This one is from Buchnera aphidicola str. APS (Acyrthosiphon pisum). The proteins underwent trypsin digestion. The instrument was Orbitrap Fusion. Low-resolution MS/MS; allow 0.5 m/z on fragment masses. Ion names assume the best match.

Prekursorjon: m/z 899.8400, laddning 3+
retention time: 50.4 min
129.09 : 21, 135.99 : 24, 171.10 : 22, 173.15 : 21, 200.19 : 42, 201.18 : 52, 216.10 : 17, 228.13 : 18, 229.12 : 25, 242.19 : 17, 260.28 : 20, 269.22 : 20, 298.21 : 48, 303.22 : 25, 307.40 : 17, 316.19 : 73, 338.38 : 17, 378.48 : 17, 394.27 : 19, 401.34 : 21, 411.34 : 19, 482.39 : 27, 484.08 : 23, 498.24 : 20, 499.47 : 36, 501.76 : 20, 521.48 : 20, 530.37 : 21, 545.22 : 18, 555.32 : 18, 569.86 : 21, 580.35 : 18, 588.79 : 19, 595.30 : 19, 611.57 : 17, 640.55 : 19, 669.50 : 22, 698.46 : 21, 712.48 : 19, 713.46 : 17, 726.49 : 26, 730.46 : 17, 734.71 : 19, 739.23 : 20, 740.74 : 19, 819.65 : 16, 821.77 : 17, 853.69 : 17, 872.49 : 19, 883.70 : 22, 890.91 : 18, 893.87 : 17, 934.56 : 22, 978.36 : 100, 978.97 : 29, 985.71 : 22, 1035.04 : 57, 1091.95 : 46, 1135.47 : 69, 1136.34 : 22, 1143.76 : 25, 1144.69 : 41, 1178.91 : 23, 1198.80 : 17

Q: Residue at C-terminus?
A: K, that is, lysine.

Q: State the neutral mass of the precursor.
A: It comes to 2696.498 Da, via (m/z − 1.00728) × 3.

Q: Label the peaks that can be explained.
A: 260.28 (y2 +IK), 872.49 (y7), 985.71 (y8 +L), 1198.80 (y10 +NV), 934.56 (y16^2), 978.36 (y17^2 +S), 1035.04 (y18^2 +L), 1091.95 (y19^2 +N), 1135.47 (y20^2 +S), 201.18 (b2 +LS), 316.19 (b3 +D), 129.09 (y1-H2O), 242.19 (y2-H2O), 298.21 (b3-H2O), 411.34 (b4-H2O), 498.24 (b5-H2O), 173.15 (a2), 726.49 (y6-H2O or b7-NH3)

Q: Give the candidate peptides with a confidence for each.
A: LSDLSNLSTNIIDLNVLKQENIIK [99%]

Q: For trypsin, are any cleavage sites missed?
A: 1 in total, after K18.

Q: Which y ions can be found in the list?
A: y2, y7, y8, y10, y16, y17, y18, y19 and y20.